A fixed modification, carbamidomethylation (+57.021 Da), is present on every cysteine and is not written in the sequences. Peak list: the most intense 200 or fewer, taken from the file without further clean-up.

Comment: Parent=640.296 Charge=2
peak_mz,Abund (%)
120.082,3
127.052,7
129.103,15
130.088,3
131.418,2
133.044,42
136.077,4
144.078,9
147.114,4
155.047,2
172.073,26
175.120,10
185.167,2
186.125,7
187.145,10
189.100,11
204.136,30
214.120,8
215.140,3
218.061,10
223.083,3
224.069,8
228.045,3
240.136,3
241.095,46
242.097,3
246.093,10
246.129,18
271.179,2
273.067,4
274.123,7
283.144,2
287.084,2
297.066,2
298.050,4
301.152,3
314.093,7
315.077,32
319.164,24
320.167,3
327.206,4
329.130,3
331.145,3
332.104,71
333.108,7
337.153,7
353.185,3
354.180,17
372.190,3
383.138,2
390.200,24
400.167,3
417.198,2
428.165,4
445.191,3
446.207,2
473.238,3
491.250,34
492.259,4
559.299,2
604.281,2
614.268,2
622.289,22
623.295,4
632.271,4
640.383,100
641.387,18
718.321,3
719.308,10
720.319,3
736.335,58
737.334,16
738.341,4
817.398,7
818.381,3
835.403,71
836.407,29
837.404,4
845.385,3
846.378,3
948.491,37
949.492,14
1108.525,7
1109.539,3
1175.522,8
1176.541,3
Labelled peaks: 129.10 [y1-H2O]; 130.09 [y1-NH3]; 133.04 [imm. C(cam)]; 144.08 [a2]; 147.11 [y1]; 155.05 [b2-NH3]; 172.07 [b2]; 186.13 [y2-H2O]; 204.14 [y2]; 214.12 [int. VN]; 218.06 [int. GC]; 246.09 [int. NM]; 246.13 [int. CI-CO]; 274.12 [int. CI]; 301.15 [y3-H2O]; 314.09 [b3-H2O]; 315.08 [b3-NH3]; 319.16 [y3]; 320.17 [y3 iso1]; 327.21 [int. IVN]; 331.15 [int. GCI]; 332.10 [b3]; 333.11 [b3 iso1]; 372.19 [y4-H2O]; 390.20 [y4]; 417.20 [a4]; 428.17 [b4-NH3]; 445.19 [b4]; 446.21 [int. VNMT]; 473.24 [y5-H2O]; 491.25 [y5]; 604.28 [y6-H2O]; 622.29 [y6]; 623.30 [y6 iso1]; 718.32 [y7-H2O]; 719.31 [y7-NH3]; 736.34 [y7]; 737.33 [y7 iso1]; 738.34 [y7 iso2]; 817.40 [y8-H2O]; 818.38 [y8-NH3]; 835.40 [y8]; 836.41 [y8 iso1]; 837.40 [y8 iso2]; 948.49 [y9]; 949.49 [y9 iso1]; 1108.53 [y10]
Peptide candidates:
1) NGCIVNMTADGK (confidence 99%)
PTMs: only the fixed ones
Formula: C50H86N16O19S2
Calculated monoisotopic mass: 1278.5697 Da
Cleavages seen: 10 of 11

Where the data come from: Sample organism: Arabidopsis thaliana. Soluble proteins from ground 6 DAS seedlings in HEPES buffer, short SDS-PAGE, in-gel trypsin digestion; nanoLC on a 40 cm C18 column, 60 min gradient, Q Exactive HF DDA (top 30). Recorded for this sample: strain: Col-0; genotype: wild type; material: seedlings (cotyledons); treatment: lincomycin; time: 6 days after sowing; extract: soluble protein fraction. Proteins were subjected to digestion with trypsin.